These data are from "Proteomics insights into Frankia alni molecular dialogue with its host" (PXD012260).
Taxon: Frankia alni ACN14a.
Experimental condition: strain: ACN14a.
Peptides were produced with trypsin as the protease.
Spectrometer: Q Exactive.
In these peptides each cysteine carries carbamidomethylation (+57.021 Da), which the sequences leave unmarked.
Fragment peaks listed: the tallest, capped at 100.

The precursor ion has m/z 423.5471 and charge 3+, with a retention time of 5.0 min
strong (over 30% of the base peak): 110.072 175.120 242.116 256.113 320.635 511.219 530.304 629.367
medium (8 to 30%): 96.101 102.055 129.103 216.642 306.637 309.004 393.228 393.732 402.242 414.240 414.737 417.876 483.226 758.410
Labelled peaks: 175.120 -> y1+ +R, 402.242 -> y3+ +QV, 530.304 -> y4+ +Q, 629.367 -> y5+ +V, 758.410 -> y6+ +E, 511.219 -> b4+, 256.113 -> b4++, 320.635 -> b5++ +E, 483.226 -> a4+, 417.876 -> precursor-NH3+++, 102.055 -> immonium E, 110.072 -> immonium H
Proposed sequence: RGCHEVQQVR
Posterior probability: 0.99
PTMs: only the fixed ones | Chemical formula: C50H85N21O16S | Bonds covered: 5 of 9 | From protein: TIR domain-containing protein (FRAAL2319, Q0RNC1) | Residues whose order the peaks leave open: R1-H4, Q8-V9